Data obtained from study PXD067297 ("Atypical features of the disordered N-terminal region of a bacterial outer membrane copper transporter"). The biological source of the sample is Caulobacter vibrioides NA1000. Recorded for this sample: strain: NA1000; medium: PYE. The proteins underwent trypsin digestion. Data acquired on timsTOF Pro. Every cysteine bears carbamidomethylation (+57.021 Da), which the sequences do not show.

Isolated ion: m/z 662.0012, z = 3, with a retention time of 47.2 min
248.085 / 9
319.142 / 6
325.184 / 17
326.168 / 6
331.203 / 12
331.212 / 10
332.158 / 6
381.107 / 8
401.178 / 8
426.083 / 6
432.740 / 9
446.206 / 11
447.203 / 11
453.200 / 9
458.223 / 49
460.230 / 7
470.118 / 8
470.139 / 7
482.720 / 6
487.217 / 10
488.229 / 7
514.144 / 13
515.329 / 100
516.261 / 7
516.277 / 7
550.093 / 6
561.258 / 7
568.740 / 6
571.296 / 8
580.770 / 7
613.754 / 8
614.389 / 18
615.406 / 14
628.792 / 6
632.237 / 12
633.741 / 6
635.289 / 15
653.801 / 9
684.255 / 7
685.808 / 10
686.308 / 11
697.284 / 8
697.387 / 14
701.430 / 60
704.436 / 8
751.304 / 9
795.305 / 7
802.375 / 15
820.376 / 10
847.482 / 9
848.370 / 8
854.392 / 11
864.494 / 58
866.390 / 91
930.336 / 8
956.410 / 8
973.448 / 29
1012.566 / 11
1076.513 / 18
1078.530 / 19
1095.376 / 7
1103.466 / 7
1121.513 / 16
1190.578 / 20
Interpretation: VMNTLQDNGFYSVALVGR
P(correct): 90%
Mods: none; Calculated mass: 1982.9884 Da; Mass error: -3.3 ppm; Share of listed intensity explained: 36%; Backbone bonds with an ion: 7 of 17; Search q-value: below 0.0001; Protein: TonB accessory protein exbD (exbD, A0A0H3C9Q8); Protein positions: 123-140; Observed mass: 1982.982 Da; Specificity: one end was not made by the enzyme
Peak labels: 331.212 -> y3 +VGR; 515.329 -> y5 +AL; 701.430 -> y7 +SV; 864.494 -> y8 +Y; 446.206 -> b4; 802.375 -> b7 +LQD; 973.448 -> b9 +NG; 956.410 -> b9-NH3; 319.142 -> int NGF; 458.223 -> int TLQD